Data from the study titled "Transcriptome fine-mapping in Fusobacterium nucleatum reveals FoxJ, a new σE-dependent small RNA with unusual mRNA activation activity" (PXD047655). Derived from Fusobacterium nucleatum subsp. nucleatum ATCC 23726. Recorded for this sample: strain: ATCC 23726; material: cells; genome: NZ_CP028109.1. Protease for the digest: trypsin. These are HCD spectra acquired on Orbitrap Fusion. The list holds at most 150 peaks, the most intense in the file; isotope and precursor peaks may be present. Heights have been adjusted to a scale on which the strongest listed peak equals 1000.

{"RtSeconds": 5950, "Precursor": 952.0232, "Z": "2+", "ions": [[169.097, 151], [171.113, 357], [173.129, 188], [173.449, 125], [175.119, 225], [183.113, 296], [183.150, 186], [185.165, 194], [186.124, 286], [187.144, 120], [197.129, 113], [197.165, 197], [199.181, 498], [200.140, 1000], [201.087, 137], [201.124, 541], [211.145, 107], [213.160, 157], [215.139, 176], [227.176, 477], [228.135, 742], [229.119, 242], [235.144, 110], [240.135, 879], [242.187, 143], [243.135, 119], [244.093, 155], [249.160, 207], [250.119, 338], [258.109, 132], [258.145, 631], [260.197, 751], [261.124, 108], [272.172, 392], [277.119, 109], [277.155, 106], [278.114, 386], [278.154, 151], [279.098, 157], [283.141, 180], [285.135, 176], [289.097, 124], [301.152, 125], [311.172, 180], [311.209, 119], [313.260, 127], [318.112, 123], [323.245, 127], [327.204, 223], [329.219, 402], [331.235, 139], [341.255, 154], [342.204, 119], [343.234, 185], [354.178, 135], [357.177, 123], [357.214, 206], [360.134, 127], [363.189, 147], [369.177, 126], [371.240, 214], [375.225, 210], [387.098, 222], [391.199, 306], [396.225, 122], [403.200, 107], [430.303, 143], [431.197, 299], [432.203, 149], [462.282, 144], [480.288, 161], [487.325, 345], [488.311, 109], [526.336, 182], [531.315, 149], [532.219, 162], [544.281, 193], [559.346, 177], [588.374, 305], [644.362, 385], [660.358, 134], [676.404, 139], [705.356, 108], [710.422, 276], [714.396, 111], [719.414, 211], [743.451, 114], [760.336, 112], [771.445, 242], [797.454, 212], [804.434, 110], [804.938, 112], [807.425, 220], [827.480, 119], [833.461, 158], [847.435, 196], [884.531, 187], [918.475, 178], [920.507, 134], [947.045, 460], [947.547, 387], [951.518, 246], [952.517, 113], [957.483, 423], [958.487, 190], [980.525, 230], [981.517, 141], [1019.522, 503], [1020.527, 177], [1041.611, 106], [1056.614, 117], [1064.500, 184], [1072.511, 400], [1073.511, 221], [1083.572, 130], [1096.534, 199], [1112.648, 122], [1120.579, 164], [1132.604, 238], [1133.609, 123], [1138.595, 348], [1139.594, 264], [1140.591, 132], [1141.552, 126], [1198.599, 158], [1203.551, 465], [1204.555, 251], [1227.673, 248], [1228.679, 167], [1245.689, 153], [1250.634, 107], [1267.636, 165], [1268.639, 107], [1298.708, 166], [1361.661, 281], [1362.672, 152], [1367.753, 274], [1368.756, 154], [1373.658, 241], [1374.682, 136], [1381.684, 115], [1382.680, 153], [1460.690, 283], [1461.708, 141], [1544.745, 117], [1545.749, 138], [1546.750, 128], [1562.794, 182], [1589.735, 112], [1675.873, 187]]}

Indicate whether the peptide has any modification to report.
Yes, it has carbamidomethylation on C11.

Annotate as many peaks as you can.
b(2)-NH3 = 211.145, y(2)-H2O = 242.187, y(2) = 260.197, a(3) = 313.260, b(3)-H2O = 323.245, b(3) = 341.255, y(3)-H2O = 357.214, y(3) = 375.225, y(4) = 488.311, y(5) = 559.346, a(7) = 743.451, b(7) = 771.445, y(7) = 847.435, b(8) = 884.531, y(8) = 918.475, y(9) = 1019.522, y(9) M+1 = 1020.527, b(10) = 1056.614, y(10) = 1132.604, y(10) M+1 = 1133.609, y(11)-H2O = 1227.673, y(11)-H2O M+1 = 1228.679, y(11) = 1245.689, y(14) = 1562.794, y(15) = 1675.873

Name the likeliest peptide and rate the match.
#1 KVIGMELITAC[Carbamidomethyl]QAIDLK (99%)
Apparently also in the isolation window: VTGVYNEGTFNMTGGLLK/2 at m/z 950.98, with b(2) = 201.124, b(3) = 258.145, y(4) = 430.303, y(5) = 487.325, y(6) = 588.374, y(7) = 719.414, y(8) = 833.461, y(9) = 980.525, y(11) = 1138.595, y(12) = 1267.636, y(13) = 1381.684, y(14) = 1544.745